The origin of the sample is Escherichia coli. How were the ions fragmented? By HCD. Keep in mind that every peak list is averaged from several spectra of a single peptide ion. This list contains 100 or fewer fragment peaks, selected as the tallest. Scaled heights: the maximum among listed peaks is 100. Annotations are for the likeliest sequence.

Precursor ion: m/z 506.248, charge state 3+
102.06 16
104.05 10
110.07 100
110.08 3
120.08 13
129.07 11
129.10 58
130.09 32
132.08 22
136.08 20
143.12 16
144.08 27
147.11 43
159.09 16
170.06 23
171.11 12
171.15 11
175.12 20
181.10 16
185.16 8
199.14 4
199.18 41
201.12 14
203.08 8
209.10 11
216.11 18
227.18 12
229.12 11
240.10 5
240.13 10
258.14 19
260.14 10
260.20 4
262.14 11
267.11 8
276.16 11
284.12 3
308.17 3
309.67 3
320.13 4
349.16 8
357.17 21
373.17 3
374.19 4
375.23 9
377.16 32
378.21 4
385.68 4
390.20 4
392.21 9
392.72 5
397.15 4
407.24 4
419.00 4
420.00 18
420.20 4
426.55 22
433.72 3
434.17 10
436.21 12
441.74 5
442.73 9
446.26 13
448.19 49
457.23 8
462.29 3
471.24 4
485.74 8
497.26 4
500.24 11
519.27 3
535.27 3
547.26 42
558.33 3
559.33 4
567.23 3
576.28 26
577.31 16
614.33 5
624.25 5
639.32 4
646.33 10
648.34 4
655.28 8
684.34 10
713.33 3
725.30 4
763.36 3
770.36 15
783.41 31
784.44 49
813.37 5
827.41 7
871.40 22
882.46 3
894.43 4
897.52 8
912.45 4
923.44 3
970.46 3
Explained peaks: 147.11: y1 | 262.14: y2 | 390.20: y3 | 576.28: y4 | 713.33: y5 | 357.17: y5(2+) | 770.36: y6 | 385.68: y6(2+) | 871.40: y7 | 436.21: y7(2+) | 970.46: y8 | 485.74: y8(2+) | 535.27: y9(2+) | 639.32: y11(2+) | 426.55: y11(3+) | 240.10: b2 | 377.16: b3 | 448.19: b4 | 547.26: b5 | 646.33: b6 | 374.19: b7(2+) | 471.24: b9(2+) | 129.10: y1-H2O | 130.09: y1-NH3 | 373.17: y3-NH3 | 923.44: b9-H2O | 349.16: a3 | 420.20: a4 | 519.27: a5 | 500.24: precursor-H2O(3+) | 240.13: int. VTG-H2O | 258.14: int. VTG | 308.17: int. HAV | 407.24: int. HAVV | 567.23: int. HWQD | 110.07: imm. H | 159.09: imm. W
Peptide call: Q(-17.03)QHAVVTGHWQDK - firm
Elemental formula: C67H97N21O20
Calculated mass: 1515.7219 Da
Share of listed intensity explained: 48%
Backbone bonds with an ion: 11 of 12
Protein match: L-arabinose isomerase (araA, P08202)
Residues the ladder does not order: Q1-Q2